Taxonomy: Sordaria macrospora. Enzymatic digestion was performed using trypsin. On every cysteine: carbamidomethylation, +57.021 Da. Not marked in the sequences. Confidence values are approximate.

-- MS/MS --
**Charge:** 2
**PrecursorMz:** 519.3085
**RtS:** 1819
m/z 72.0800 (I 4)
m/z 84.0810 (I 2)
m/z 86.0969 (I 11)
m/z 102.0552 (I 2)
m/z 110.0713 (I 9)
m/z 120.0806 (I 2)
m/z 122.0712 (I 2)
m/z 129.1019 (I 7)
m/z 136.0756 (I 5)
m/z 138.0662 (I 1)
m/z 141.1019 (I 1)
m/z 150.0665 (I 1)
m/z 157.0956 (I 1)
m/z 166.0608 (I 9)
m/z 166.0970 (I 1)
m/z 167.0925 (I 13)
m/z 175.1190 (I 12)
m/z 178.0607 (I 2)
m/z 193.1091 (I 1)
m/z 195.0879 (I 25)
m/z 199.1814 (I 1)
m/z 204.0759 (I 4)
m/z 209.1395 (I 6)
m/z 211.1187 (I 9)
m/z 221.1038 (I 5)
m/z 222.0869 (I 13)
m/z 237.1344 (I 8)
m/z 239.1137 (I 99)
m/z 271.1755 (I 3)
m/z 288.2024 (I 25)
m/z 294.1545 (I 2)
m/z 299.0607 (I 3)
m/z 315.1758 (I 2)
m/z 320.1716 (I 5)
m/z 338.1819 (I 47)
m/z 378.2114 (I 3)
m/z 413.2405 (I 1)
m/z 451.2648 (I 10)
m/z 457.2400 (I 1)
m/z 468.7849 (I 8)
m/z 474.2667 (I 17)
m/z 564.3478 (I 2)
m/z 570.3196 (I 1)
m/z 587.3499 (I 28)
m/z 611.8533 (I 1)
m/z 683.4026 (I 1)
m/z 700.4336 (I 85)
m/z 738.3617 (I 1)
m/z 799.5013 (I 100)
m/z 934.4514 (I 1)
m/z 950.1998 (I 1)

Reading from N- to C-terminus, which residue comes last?
Arginine, i.e. R.

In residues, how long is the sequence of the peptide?
9 amino acid residues.

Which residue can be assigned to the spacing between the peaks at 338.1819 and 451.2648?
The separation is 113.0829, consistent with leucine or isoleucine (L/I) at residue mass 113.0841.

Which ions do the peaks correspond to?
y1 = 175.12, y2 = 288.20, y4 = 474.27, y5 = 587.35, y6 = 700.43, y7 = 799.50, y8++ = 468.78, b2 = 239.11, b3 = 338.18, b4 = 451.26, b5 = 564.35, y2-NH3 = 271.18, y4-NH3 = 457.24, y5-NH3 = 570.32, y6-NH3 = 683.40, b2-H2O = 221.10, b3-H2O = 320.17, a2 = 211.12, HV-CO internal = 209.14, HV internal = 237.13, LLGE internal = 413.24, imm V = 72.08, imm L/I = 86.10, imm E = 102.06, imm H = 110.07

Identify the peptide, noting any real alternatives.
THVLLGELR, 99%

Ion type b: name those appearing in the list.
b2, b3, b4 and b5.

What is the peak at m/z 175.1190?
The signal at m/z 175.1190 corresponds to y1, namely the last residue (R), charge 1+.

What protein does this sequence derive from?
Glycoside hydrolase family 2 protein (SMACR_00262, A0A8S9A1G0), residues 621 to 629.